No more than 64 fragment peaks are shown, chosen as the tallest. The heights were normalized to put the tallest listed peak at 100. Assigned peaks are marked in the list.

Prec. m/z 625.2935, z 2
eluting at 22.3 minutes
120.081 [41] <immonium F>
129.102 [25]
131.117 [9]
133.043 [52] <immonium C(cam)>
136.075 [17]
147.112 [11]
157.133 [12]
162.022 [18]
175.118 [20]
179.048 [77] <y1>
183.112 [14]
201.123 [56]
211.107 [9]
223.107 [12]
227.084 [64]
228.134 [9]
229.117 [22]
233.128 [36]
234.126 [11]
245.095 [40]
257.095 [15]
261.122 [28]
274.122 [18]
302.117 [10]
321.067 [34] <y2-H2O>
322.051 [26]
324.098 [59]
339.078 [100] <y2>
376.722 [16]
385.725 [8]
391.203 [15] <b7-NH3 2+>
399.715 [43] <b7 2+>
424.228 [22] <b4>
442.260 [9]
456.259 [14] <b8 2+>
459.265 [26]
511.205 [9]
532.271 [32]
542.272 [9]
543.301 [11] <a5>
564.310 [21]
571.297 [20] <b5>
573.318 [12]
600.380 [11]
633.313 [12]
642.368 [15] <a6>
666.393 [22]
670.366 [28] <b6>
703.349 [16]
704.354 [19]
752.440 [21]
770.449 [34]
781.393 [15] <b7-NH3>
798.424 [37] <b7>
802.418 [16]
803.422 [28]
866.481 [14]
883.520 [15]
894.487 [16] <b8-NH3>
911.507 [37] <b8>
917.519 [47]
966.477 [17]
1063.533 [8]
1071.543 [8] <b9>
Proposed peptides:
#1 KGTHFVQLC[Carbamidomethyl]C[Carbamidomethyl] (99%)
Calculated mass: 1248.5743 Da
Error: -1.5 ppm
Bond coverage: 6 of 9
From protein: Methylcrotonoyl-CoA carboxylase beta chain, mitochondrial (MCCC2, Q9HCC0)
Organism: Homo sapiens
Termini: one end was not made by the enzyme
Order taken from the database: K1-H4

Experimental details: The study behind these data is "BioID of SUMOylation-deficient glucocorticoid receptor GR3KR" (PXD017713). Source species: Homo sapiens. Protein digestion was performed with trypsin. Instrument: LTQ Orbitrap Elite; fragmentation: HCD.